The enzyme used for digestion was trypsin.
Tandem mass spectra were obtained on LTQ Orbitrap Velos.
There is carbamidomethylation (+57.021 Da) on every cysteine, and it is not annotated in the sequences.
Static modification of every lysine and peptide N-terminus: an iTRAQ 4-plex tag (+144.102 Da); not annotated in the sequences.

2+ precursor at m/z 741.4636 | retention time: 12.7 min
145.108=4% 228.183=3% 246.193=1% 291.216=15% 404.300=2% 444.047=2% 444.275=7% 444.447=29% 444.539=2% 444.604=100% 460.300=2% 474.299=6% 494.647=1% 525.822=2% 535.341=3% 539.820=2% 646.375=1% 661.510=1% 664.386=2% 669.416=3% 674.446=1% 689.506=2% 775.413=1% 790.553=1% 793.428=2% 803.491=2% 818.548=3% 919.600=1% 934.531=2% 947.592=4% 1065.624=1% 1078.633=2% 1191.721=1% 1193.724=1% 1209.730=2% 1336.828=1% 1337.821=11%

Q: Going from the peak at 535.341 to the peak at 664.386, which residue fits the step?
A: gap=129.045; residue=glutamate (E); residue mass=129.043

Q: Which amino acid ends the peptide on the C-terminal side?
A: Lysine (K).

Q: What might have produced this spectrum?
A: KKEEMLK (99%)

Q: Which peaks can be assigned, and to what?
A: 291.216 y1, 404.300 y2, 535.341 y3, 664.386 y4, 793.428 y5, 1065.624 y6, 689.506 b2, 818.548 b3, 947.592 b4, 474.299 b4(2+), 1078.633 b5, 539.820 b5(2+), 1191.721 b6, 646.375 y4-18, 775.413 y5-18, 661.510 a2, 790.553 a3, 919.600 a4, 145.108 whole tag

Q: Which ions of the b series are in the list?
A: b2, b3, b4, b5 and b6.

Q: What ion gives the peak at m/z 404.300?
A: You are looking at y2 at m/z 404.300, which corresponds to the last 2 residues (LK), charge 1+.

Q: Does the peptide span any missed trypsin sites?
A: Number missed: 2, directly after K1 and K2.